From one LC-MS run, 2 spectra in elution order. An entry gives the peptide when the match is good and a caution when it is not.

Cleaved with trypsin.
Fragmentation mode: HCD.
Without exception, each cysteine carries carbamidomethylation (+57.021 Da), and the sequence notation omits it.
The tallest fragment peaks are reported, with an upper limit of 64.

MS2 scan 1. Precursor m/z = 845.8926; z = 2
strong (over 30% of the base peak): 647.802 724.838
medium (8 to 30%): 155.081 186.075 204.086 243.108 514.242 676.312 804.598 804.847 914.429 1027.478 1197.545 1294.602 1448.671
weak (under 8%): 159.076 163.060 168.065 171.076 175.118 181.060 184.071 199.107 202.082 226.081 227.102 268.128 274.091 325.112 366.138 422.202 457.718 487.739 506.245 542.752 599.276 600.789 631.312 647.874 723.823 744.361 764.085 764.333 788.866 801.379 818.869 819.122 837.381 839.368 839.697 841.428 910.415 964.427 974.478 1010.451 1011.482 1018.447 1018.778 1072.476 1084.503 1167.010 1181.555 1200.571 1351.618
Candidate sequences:
  NQPGPP[+15.9949]GP[+15.9949]P[+15.9949]GP[+15.9949]P[+15.9949]GSAGAR (prob. 0.75)
Explained peaks: 155.081 (internal PG) | 159.076 (internal SA) | 171.076 (internal P[+15.9949]G) | 175.118 (y1) | 199.107 (internal P[+15.9949]P[+15.9949]-CO) | 226.081 (b2-NH3) | 227.102 (internal P[+15.9949]P[+15.9949]) | 243.108 (b2) | 268.128 (internal GPP[+15.9949]) | 422.202 (internal PGPP[+15.9949]G) | 457.718 (y10(2+)) | 514.242 (y11(2+)) | 542.752 (y12(2+)) | 599.276 (y13(2+)) | 631.312 (y7) | 647.802 (y14(2+)) | 676.312 (y15(2+)) | 724.838 (y16(2+)) | 744.361 (y8) | 788.866 (y17(2+)) | 801.379 (y9) | 837.381 (parent-NH3(2+)) | 914.429 (y10) | 1010.451 (y11-NH3) | 1027.478 (y11) | 1084.503 (y12) | 1197.545 (y13) | 1294.602 (y14) | 1351.618 (y15) | 1448.671 (y16)

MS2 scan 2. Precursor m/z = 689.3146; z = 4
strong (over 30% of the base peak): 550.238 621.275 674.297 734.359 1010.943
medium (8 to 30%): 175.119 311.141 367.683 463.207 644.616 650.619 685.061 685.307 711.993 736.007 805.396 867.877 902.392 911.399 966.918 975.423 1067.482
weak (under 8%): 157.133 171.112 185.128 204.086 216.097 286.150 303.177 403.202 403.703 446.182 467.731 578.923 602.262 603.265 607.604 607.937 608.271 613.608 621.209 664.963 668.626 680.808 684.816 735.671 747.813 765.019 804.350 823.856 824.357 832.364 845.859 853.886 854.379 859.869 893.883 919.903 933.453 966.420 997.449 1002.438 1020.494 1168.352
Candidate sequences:
  IGNNGQIHYDHQNDGASQALASCQR (prob. 0.90)
Chemical formula: C111H172N40O41S; Matched intensity: 87%; Termini: one end was not made by the enzyme; Residues whose order the peaks leave open: I1-G2, N3-G15
Explained peaks: 157.133 (internal AL-CO) | 171.112 (b2) | 175.119 (y1) | 185.128 (internal AL) | 216.097 (internal SQ) | 286.150 (y2-NH3) | 303.177 (y2) | 311.141 (y5(2+)) | 367.683 (y6(2+)) | 403.202 (y7(2+)) | 403.703 (y7(2+) M+1) | 446.182 (y3-NH3) | 463.207 (y3) | 550.238 (y4) | 578.923 (b16(3+)) | 603.265 (y5-H2O) | 607.937 (b17(3+)) | 608.271 (b17(3+) M+1) | 621.275 (y5) | 650.619 (b18(3+)) | 674.297 (b19(3+)) | 680.808 (b12-NH3(2+)) | 684.816 (parent-H2O(4+)) | 685.061 (parent-NH3(4+)) | 685.307 (parent-NH3(4+) M+1) | 711.993 (b20(3+)) | 734.359 (y6) | 735.671 (b21(3+)) | 736.007 (b21(3+) M+1) | 805.396 (y7) | 823.856 (b15-NH3(2+)) | 824.357 (b15-NH3(2+) M+1) | 832.364 (b15(2+)) | 867.877 (b16(2+)) | 902.392 (b17-H2O(2+)) | 911.399 (b17(2+)) | 933.453 (y8) | 966.420 (b18-H2O(2+)) | 966.918 (b18-NH3(2+)) | 975.423 (b18(2+)) | 1002.438 (b19-NH3(2+)) | 1010.943 (b19(2+)) | 1020.494 (y9) | 1067.482 (b20(2+))